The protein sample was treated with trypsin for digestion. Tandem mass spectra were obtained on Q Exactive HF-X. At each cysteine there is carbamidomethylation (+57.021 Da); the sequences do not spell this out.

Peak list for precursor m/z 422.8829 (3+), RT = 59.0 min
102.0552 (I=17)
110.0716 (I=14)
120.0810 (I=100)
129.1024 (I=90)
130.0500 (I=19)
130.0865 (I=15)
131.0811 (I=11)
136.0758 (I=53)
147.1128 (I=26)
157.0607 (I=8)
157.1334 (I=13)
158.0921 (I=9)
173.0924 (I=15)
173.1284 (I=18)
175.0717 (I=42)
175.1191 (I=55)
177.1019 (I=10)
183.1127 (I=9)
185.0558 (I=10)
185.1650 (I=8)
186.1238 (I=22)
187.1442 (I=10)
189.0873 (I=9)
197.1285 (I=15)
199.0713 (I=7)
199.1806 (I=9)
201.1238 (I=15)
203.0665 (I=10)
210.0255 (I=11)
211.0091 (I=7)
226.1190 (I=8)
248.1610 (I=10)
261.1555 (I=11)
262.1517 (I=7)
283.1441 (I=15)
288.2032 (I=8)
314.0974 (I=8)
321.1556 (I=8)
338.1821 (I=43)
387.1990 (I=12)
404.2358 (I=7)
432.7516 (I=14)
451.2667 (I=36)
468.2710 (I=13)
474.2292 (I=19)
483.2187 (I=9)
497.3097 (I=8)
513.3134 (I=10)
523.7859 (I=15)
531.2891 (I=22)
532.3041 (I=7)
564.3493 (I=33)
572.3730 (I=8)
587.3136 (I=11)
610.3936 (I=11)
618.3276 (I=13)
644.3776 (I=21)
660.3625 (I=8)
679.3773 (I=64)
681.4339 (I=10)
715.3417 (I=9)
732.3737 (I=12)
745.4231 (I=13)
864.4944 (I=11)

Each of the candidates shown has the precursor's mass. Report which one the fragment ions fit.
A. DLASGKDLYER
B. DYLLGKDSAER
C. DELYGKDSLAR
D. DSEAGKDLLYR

Choice D, DSEAGKDLLYR. The number of matched b and y ions is 1 for A, 1 for B, 1 for C and 10 for D.

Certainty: 99%
Peak assignments: immonium E 102.0552, immonium Y 136.0758, y1-17 158.0921, a2 175.0717, y1 175.1191, b2-18 185.0558, b2 203.0665, b3-18 314.0974, y2-17 321.1556, y2 338.1821, y6^2+ 404.2358, y7^2+ 432.7516, y3 451.2667, y8^2+ 468.2710, y9-18^2+ 523.7859, y4 564.3493, y5 679.3773, y7 864.4944